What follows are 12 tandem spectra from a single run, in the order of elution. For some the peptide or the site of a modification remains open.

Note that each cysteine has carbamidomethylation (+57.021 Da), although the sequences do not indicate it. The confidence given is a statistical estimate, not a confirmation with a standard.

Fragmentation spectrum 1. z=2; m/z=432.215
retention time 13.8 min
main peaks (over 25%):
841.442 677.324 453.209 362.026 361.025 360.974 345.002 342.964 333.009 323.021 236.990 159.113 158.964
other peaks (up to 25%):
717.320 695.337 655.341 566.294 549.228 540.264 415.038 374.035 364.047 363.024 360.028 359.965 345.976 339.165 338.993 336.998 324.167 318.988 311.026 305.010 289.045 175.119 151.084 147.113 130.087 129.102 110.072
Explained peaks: 147.113 [y1] | 540.264 [y4] | 677.324 [y5] | 339.165 [y5^2+] | 324.167 [b3] | 453.209 [b4] | 566.294 [b5] | 717.320 [b6] | 129.102 [y1-H2O] | 130.087 [y1-NH3] | 159.113 [a2] | 110.072 [immonium H]
Suggested sequence: SVHELEK with a sodium ion in place of a proton (+21.982 Da); the site is not settled
Assignment confidence: probable

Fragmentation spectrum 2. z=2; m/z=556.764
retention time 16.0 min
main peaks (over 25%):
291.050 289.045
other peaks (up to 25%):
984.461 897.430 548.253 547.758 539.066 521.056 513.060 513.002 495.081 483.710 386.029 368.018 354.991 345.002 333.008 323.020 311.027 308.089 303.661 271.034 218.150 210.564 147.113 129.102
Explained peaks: 147.113 [y1] | 218.150 [y2] | 897.430 [y8] | 984.461 [y9] | 129.102 [y1-H2O] | 547.758 [precursor-H2O^2+] | 548.253 [precursor-NH3^2+]
Suggested sequence: QSSEAEIQAK with a sodium ion in place of a proton (+21.982 Da) (unlocalised)
Assignment confidence: possible

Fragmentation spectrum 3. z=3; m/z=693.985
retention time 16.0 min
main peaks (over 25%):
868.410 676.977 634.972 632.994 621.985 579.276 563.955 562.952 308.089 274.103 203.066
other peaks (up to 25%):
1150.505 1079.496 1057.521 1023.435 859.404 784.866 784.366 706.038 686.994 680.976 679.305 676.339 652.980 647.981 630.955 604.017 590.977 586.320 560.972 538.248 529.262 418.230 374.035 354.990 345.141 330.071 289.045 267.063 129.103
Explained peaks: 418.230 [y4] | 586.320 [y6] | 1057.521 [y11] | 529.262 [y11^2+] | 784.366 [y16^2+] | 868.410 [y18^2+] | 203.066 [b2] | 274.103 [b3] | 345.141 [b4] | 1023.435 [b11] | 129.103 [y1-H2O] | 859.404 [y18-H2O^2+] | 784.866 [y16^2+ isotope]
Suggested sequence: SDAAPAASDSKPSSAEPAPSSK with a sodium ion in place of a proton (+21.982 Da); the site is not settled
Assignment confidence: possible

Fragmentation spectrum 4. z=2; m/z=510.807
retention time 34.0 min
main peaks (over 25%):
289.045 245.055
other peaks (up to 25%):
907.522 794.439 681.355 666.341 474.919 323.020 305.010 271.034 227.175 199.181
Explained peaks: 681.355 [y6] | 794.439 [y7] | 907.522 [y8] | 227.175 [b2] | 199.181 [a2]
Suggested sequence: IIIAEVVNK + a sodium ion in place of a proton (+21.982 Da) (site open)
Assignment confidence: possible

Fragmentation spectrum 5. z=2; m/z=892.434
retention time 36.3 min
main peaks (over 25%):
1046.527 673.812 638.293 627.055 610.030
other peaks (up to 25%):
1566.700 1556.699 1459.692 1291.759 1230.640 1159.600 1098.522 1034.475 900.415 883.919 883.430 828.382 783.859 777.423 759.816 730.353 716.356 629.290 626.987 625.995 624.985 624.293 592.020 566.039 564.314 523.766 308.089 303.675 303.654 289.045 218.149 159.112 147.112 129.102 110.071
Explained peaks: 147.112 [y1] | 218.149 [y2] | 1098.522 [y10] | 1556.699 [y14] | 828.382 [y15^2+] | 1566.700 [b14] | 783.859 [b14^2+] | 129.102 [y1-H2O] | 883.430 [precursor-H2O^2+] | 883.919 [precursor-NH3^2+]
Suggested sequence: KVDDDLGTIESLEEAK + a sodium ion in place of a proton (+21.982 Da) (site open)
Assignment confidence: possible

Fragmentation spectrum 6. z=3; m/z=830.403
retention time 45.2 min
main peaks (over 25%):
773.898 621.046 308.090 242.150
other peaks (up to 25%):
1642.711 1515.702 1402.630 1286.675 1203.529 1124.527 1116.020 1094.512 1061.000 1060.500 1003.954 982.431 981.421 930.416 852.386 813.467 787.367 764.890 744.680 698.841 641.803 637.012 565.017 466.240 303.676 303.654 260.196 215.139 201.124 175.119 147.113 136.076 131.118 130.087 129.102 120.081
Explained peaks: none
Suggested sequence: unassigned

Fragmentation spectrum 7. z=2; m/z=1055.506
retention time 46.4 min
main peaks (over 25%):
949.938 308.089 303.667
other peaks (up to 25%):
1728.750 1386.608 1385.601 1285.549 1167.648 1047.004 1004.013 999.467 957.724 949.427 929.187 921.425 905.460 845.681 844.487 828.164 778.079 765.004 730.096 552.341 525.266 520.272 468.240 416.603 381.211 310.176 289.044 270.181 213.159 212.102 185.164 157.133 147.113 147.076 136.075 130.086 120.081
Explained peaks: 147.113 [y1] | 310.176 [y2] | 381.211 [y3] | 468.240 [y4] | 525.266 [y5] | 949.427 [y18^2+] | 213.159 [b2] | 270.181 [b3] | 520.272 [b5] | 905.460 [b9] | 130.086 [y1-NH3] | 185.164 [a2] | 1047.004 [precursor-NH3^2+] | 120.081 [immonium F] | 136.075 [immonium Y]
Suggested sequence: IVGLDQVTGMTETAFGSAYK and a sodium ion in place of a proton (+21.982 Da), position not fixed by the fragments
Assignment confidence: possible

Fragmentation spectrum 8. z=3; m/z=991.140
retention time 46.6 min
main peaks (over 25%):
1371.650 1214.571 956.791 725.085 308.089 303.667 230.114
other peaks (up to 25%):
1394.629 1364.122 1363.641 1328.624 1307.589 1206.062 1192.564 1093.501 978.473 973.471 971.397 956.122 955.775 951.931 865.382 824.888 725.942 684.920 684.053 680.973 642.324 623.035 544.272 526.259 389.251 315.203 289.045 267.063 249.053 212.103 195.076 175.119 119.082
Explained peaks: 175.119 [y1] | 389.251 [y3] | 865.382 [y7] | 978.473 [y8] | 1192.564 [y10] | 1307.589 [y11] | 1394.629 [y12] | 1214.571 [y22^2+] | 1371.650 [y25^2+] | 230.114 [b2] | 544.272 [b5] | 1206.062 [y22-NH3^2+] | 212.103 [b2-H2O] | 526.259 [b5-H2O]
Suggested sequence: TQSNLPTSLEGLSNLSDVDLSCNDLTR, carrying a sodium ion in place of a proton (+21.982 Da) at an undetermined site
Assignment confidence: possible

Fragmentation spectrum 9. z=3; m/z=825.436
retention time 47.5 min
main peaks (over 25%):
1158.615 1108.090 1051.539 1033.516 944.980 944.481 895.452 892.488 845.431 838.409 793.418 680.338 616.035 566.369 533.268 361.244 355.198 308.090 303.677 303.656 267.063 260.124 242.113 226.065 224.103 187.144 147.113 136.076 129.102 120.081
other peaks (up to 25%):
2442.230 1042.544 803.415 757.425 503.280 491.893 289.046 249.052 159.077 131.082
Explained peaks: 147.113 [y1] | 361.244 [y3] | 838.409 [y14^2+] | 944.481 [y16^2+] | 1051.539 [y18^2+] | 1108.090 [y19^2+] | 1158.615 [y20^2+] | 159.077 [b2] | 260.124 [b3] | 129.102 [y1-H2O] | 1042.544 [y18-H2O^2+] | 242.113 [b3-H2O] | 355.198 [b4-H2O] | 131.082 [a2] | 136.076 [immonium Y] | 944.980 [y16^2+ isotope]
Suggested sequence: GTTITLVLKEEASDYLELDTIK with a sodium ion in place of a proton (+21.982 Da) (unlocalised)
Assignment confidence: possible

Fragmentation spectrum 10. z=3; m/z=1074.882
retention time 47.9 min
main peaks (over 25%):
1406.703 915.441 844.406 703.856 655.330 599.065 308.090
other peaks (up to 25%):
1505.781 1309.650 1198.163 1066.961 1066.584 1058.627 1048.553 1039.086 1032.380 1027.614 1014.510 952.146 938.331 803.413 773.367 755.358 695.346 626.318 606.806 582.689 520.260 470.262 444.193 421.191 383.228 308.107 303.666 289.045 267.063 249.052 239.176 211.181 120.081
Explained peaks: 606.806 [y11^2+] | 1309.650 [y12] | 655.330 [y12^2+] | 1406.703 [y13] | 703.856 [y13^2+] | 1505.781 [y14] | 239.176 [b2] | 383.228 [b4] | 470.262 [b5] | 773.367 [b8] | 844.406 [b9] | 915.441 [b10] | 1014.510 [b11] | 695.346 [y13-NH3^2+] | 626.318 [b7-H2O] | 755.358 [b8-H2O] | 211.181 [a2] | 308.107 [internal CF] | 421.191 [internal CFL] | 444.193 [internal PSVC] | 520.260 [internal VCFL] | 120.081 [immonium F]
Suggested sequence: [Delta:H(2)C(2)]-VLSGSSSEAAVPSVCFLVPPPNQEAQEAVAR
Assignment confidence: possible

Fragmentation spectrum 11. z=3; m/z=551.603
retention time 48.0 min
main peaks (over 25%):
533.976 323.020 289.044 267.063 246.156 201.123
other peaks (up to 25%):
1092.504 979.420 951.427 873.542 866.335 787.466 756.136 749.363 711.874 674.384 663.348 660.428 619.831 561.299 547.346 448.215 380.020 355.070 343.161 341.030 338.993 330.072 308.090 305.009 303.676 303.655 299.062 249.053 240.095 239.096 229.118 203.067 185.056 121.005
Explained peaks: none
Suggested sequence: unknown

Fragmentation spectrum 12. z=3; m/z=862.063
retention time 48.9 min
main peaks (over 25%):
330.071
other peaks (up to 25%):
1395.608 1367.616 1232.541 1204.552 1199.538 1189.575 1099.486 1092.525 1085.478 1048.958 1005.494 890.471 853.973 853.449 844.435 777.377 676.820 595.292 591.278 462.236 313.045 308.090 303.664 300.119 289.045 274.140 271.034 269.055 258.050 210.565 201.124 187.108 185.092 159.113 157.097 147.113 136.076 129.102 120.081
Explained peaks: none
Suggested sequence: not identified

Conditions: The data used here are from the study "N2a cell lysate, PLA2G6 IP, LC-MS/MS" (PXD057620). The sample was prepared from Mus musculus. Sample details: strain: N2a; material: cell lysate; treatment: PLA2G6 antibody pull-down; medium: DMEM with 10% fetal bovine serum; extract: co-immunoprecipitation, in-gel trypsin digest. Proteins were cut into peptides with trypsin. Measured on Q Exactive (HCD).